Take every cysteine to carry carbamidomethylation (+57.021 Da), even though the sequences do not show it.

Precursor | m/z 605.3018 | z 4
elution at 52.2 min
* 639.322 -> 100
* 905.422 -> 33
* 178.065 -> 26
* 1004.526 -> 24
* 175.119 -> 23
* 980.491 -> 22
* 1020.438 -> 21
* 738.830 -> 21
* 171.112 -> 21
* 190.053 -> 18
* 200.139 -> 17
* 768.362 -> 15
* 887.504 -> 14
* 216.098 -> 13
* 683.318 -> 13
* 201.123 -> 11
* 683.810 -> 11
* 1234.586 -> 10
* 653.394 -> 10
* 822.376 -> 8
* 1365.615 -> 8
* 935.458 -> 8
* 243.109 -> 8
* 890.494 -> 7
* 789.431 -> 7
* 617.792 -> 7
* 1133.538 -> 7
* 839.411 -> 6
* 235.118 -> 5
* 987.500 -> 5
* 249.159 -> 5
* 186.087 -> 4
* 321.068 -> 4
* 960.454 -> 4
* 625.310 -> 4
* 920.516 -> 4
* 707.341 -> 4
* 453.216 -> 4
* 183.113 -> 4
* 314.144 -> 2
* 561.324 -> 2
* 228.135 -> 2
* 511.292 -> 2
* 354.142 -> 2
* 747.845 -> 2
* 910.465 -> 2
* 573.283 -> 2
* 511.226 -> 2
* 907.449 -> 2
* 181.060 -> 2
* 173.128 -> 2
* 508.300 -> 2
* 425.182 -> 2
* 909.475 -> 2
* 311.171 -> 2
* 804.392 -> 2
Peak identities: {"175.119": "y1", "639.322": "y5", "768.362": "y6", "905.422": "y7", "453.216": "y7 2+", "1020.438": "y8", "1133.538": "y9", "1234.586": "y10", "617.792": "y10 2+", "1365.615": "y11", "683.318": "y11 2+", "839.411": "y14 2+", "960.454": "y17 2+", "171.112": "b2", "738.830": "y12-NH3 2+", "173.128": "int(LS-CO)", "183.113": "int(LS-H2O)", "186.087": "int(QG)", "201.123": "int(LS)", "216.098": "int(SQ)", "235.118": "int(PH)", "243.109": "int(QGG)", "314.144": "int(GGQA)"}
Candidates, best first:
1) AVLSQGGQAIQMTIDHEPHTER, 99%
Explained intensity: 60% | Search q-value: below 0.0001 | Neutral mass: 2417.178 Da | Order not shown by the fragments: A1-V2, L3-Q5, G6-Q8, A9-Q11, P18-E21

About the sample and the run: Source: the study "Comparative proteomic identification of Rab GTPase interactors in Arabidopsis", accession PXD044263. The material is from Arabidopsis thaliana. Experimental condition: strain: Col-0; material: roots; treatment: naphthyl acetic acid; dose: 5 µM; time: 3 days after treatment (17 days growth); medium: 0.3x Murashige and Skoog, 1% sucrose, liquid; extract: anti-GFP co-immunoprecipitation of crosslinked microsomes. Protein digestion was performed with trypsin. The instrument used was Q Exactive.